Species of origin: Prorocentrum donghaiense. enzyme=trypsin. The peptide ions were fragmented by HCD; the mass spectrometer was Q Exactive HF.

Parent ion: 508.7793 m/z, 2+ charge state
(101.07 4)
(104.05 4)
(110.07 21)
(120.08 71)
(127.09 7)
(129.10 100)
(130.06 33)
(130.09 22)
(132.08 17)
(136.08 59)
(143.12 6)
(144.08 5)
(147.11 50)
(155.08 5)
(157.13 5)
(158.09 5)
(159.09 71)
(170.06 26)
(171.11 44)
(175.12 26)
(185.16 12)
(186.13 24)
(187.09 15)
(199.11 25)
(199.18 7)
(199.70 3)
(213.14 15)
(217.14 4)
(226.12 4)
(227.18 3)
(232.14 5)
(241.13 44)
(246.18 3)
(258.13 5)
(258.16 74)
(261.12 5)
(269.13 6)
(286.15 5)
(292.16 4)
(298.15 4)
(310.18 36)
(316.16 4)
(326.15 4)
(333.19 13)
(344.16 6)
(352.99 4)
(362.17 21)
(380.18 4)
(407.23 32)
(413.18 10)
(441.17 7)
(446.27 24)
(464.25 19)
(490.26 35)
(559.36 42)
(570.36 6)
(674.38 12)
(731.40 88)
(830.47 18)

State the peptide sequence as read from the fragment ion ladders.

The precursor sits at m/z 508.7793 with charge 2+, so the neutral mass is 1015.544 Da.

y ladder from the C-terminus, baseline water + proton = 19.018:
y1 175.12: +156.10 = R
y2 232.14: +57.02 = G
y3 333.19: +101.05 = T
y4 446.27: +113.08 = L/I
y5 559.36: +113.09 = L/I
y6 674.38: +115.02 = D
y7 731.40: +57.02 = G
y8 830.47: +99.07 = V
Gap from the last y ion to MH+: 186.08 = W

It matches WVGDIITGR, which is 1015.545 Da by calculation. These steps cannot tell L from I.

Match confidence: 99%
Peak annotations: 175.12: y1 +R; 232.14: y2 +G; 333.19: y3 +T; 446.27: y4 +I; 559.36: y5 +I; 674.38: y6 +D; 731.40: y7 +G; 830.47: y8 +V; 286.15: b2 +WV; 158.09: y1-NH3; 316.16: y3-NH3; 407.23: y8-NH3^2; 258.16: a2; 159.09: immonium W